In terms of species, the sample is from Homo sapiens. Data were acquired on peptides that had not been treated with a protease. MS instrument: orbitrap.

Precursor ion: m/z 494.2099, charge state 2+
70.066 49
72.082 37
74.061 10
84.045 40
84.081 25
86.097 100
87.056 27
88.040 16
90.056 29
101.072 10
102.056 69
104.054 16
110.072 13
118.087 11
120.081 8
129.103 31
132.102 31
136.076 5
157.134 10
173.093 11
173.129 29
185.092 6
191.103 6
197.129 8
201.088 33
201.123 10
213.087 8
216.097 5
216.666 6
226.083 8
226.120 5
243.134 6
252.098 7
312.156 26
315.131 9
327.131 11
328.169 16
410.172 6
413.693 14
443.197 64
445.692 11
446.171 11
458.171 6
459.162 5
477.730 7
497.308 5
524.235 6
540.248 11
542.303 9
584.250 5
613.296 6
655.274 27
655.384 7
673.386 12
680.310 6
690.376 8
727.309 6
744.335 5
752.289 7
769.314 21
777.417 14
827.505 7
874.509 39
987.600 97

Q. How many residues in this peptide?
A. The peptide has 9 residues.

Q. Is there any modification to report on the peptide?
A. No.

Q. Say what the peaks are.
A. 90.06 y_1, 328.17 b_3, 443.20 b_4, 540.25 b_5, 655.27 b_6, 769.31 b_7, 201.09 y_2-H2O, 315.13 y_3-H2O, 752.29 b_7-NH3, 312.16 int(PVD), 327.13 int(PDN), 524.24 int(PVDPD), 70.07 immonium P, 72.08 immonium V, 84.05 immonium E-H2O, 87.06 immonium N, 88.04 immonium D, 102.06 immonium E, 104.05 immonium M

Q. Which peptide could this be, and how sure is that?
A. MPVDPDNEA
P(correct): 0.99

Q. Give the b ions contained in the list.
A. b3, b4, b5, b6 and b7.

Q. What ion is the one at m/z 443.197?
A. m/z 443.197 represents b_4, namely the first 4 residues (MPVD), charge 1+.

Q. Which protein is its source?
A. Alpha-synuclein (SNCA, P37840), residues 116 to 124.

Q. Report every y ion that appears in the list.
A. y1.